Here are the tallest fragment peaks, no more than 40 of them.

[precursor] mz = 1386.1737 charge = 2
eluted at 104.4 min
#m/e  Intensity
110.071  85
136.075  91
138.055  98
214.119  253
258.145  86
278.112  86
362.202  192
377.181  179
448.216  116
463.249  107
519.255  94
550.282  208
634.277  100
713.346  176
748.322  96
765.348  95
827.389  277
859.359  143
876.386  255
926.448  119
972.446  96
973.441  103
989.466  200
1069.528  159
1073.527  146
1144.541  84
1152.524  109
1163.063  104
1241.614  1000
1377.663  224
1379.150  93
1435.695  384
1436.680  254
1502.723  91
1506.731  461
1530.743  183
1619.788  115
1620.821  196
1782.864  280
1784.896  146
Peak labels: 362.202 y3 +SQK; 463.249 y4 +T; 550.282 y5 +S; 713.346 y6 +Y; 827.389 y7 +N; 926.448 y8 +V; 1073.527 y9 +F; 1241.614 y11 +PA; 1435.695 y13 +GH; 1506.731 y14 +A; 1782.864 y16 +YI; 1069.528 y19++ +NQI; 214.119 b2 +VN; 377.181 b3 +Y; 448.216 b4 +A; 519.255 b5 +A; 634.277 b6 +D; 748.322 b7 +N; 876.386 b8 +Q; 989.466 b9 +I; 1152.524 b10 +Y; 1530.743 b14; 258.145 y2-NH3; 859.359 b8-NH3; 972.446 b9-NH3; 1377.663 precursor-NH3++; 278.112 internal NY; 110.071 Imm-H; 136.075 Imm-Y; 973.441 b9-NH3 isotope
Peptide: VNYAADNQIYIAGHPAFVNYSTSQK (very strong, 99%)
Modifications: none | Molecular formula: C125H183N33O39 | Theoretical neutral mass: 2770.3351 Da | Share of listed intensity explained: 82% | Bond coverage: 19 of 24 | Protein match: Heterogeneous nuclear ribonucleoprotein L (HNRNPL, P14866) | Location: 154-178 | Taxon: Homo sapiens | Neutral mass: 2770.333 Da | Order taken from the database: V1-N2, G13-H14, P15-A16, S23-K25

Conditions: Sample: Homo sapiens. Sample conditions: material: cultured cells; method: SILAC triplex (light, medium, heavy), Q Exactive HCD DDA; mixed cell types: embryonic stem cells, embryonic stem cell-derived MSC, bone marrow-derived MSC; extract: chromatin-bound protein fraction; fraction: 8. Fragment ions were generated by HCD.